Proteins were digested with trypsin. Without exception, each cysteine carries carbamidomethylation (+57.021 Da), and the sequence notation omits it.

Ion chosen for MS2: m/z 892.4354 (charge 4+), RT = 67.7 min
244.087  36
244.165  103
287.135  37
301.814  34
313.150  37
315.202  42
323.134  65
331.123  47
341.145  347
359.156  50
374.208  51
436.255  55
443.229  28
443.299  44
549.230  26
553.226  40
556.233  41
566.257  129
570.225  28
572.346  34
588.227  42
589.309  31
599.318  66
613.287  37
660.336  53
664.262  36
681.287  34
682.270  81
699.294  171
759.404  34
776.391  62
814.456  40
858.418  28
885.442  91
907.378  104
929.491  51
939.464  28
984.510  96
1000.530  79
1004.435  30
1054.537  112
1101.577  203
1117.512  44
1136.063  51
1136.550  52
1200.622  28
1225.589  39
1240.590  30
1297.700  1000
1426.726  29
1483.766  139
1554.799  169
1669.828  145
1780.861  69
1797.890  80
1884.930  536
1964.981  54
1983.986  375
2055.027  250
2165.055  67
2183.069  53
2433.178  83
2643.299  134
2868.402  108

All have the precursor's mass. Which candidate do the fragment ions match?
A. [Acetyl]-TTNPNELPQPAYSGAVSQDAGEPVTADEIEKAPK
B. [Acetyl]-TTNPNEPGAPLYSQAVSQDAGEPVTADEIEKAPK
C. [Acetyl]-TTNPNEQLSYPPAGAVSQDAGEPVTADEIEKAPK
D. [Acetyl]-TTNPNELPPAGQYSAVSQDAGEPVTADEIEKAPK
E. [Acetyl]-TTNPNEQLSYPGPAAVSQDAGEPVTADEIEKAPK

Final answer: B, [Acetyl]-TTNPNEPGAPLYSQAVSQDAGEPVTADEIEKAPK. Matched b and y ion counts: 21 for A, 23 for B, 21 for C, 21 for D and 20 for E.

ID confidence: 99%
Fragment ions: y12 1297.700 | y18 1884.930 | y19 1983.986 | b3-H2O 341.145 | y20 2055.027 | y10 1101.577 | b6 699.294 | y15 1554.799 | y16 1669.828 | y14 1483.766 | y25 2643.299 | internal PNEPGA 566.257 | y28 2868.402 | b9-NH3 907.378 | y2 244.165 | y23 2433.178 | b6-NH3 682.270 | y17 1797.890 | y9 1000.530 | y17-NH3 1780.861 | y21-H2O 2165.055 | internal PGAPLY 599.318 | internal PGAPL 436.255 | internal PLYSQA 660.336 | y21 2183.069 | y8 929.491 | internal PLY 374.208 | b3 359.156 | internal SQD 331.123 | y4 443.299 | b11-NH3 1117.512 | y3 315.202 | y7 814.456 | b5-NH3 553.226 | internal TNP 313.150 | internal SQA 287.135 | y5 572.346 | b6-H2O 681.287 | b10-NH3 1004.435 | y13 1426.726